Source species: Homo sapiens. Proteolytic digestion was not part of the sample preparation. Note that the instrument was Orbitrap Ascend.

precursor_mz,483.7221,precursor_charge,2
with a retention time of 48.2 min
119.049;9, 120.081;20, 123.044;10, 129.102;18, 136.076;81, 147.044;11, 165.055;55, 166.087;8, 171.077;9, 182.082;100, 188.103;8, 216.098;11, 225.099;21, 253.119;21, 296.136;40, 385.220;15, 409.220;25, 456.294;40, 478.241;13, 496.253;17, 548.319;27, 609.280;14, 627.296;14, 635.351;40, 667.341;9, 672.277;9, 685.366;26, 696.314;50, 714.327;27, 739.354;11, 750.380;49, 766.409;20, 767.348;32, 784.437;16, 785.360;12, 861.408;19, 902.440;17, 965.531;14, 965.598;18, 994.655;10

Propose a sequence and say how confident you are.
SHAISMSAY
Chance of being right: 0.99

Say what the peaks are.
136.076 -> immonium Y, 182.082 -> y1, 225.099 -> b2, 253.119 -> y2, 296.136 -> b3, 409.220 -> b4, 478.241 -> b5-H2O, 496.253 -> b5, 609.280 -> b6-H2O, 627.296 -> b6, 696.314 -> b7-H2O, 714.327 -> b7, 767.348 -> b8-H2O, 785.360 -> b8

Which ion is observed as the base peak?
m/z 182.082 is labelled y1, which refers to the last residue (Y), charge 1+.

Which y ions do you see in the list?
y1 and y2.